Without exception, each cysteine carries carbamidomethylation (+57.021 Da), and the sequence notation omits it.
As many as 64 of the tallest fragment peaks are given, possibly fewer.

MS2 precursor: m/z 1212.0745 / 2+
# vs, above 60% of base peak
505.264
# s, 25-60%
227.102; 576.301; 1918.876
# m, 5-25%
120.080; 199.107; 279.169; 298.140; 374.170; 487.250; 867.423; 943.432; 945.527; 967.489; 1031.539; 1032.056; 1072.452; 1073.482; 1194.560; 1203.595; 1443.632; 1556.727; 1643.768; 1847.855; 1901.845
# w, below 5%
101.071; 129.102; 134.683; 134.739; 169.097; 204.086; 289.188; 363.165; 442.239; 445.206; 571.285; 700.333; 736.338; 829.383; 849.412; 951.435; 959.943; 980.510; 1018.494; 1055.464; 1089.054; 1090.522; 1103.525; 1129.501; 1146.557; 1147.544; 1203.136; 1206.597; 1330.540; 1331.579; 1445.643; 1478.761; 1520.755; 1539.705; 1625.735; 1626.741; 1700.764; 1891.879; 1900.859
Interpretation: GKQQEEENEGSNILSGFAPEFL
P(correct): 99%
Close rivals: none
Elemental formula: C105H159N27O39; Theoretical neutral mass: 2422.1288 Da; Precursor error: +2.3 ppm; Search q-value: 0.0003
Peaks accounted for:
m/z 279.169: y2
m/z 505.264: y4
m/z 576.301: y5
m/z 867.423: y8
m/z 980.510: y9
m/z 442.239: b4
m/z 571.285: b5
m/z 700.333: b6
m/z 1072.452: b9
m/z 1330.540: b12
m/z 1443.632: b13
m/z 1556.727: b14
m/z 1643.768: b15
m/z 1700.764: b16
m/z 1847.855: b17
m/z 1918.876: b18
m/z 959.943: b18++
m/z 487.250: y4-H2O
m/z 849.412: y8-H2O
m/z 169.097: b2-NH3
m/z 1539.705: b14-NH3
m/z 1625.735: b15-H2O
m/z 1626.741: b15-NH3
m/z 1900.859: b18-H2O
m/z 1901.845: b18-NH3
m/z 951.435: b18-NH3++
m/z 199.107: int(PE-CO)
m/z 227.102: int(PE)
m/z 298.140: int(APE)
m/z 363.165: int(SGFA)
m/z 374.170: int(PEF)
m/z 445.206: int(FAPE)
m/z 101.071: imm Q
m/z 120.080: imm F

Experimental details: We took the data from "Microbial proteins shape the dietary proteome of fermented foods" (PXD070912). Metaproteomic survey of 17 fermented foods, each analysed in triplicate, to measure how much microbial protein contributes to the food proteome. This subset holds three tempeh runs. Recorded for this sample: material: tempeh; extract: SDS lysate, S-Trap tryptic peptides. Digested with trypsin. Instrument = Orbitrap Exploris 480; fragmentation = HCD.